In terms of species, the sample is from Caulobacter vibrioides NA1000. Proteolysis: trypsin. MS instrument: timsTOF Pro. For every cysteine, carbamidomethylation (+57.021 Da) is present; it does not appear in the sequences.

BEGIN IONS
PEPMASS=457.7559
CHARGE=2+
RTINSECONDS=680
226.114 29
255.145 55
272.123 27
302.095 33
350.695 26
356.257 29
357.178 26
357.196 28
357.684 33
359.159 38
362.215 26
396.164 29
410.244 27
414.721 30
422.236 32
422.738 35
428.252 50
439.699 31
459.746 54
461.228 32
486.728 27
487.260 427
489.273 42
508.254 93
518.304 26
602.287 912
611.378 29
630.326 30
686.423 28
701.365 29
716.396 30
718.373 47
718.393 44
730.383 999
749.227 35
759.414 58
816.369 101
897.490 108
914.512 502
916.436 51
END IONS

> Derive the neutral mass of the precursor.
Neutral mass = 2 × (m/z − 1.00728) = 913.497 Da.

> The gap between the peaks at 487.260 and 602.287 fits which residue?
The step is 115.027; aspartate (D) has residue mass 115.027 and matches it.

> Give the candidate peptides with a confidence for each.
ALKDGASPR - 99%

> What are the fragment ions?
730.383 y7, 602.287 y6, 487.260 y5, 255.145 y2-NH3, 428.252 b4, 422.236 y8++, 357.178 y7-NH3++

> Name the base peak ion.
The peak at m/z 730.383 comes from y7, that is, the last 7 residues (KDGASPR), charge 1+.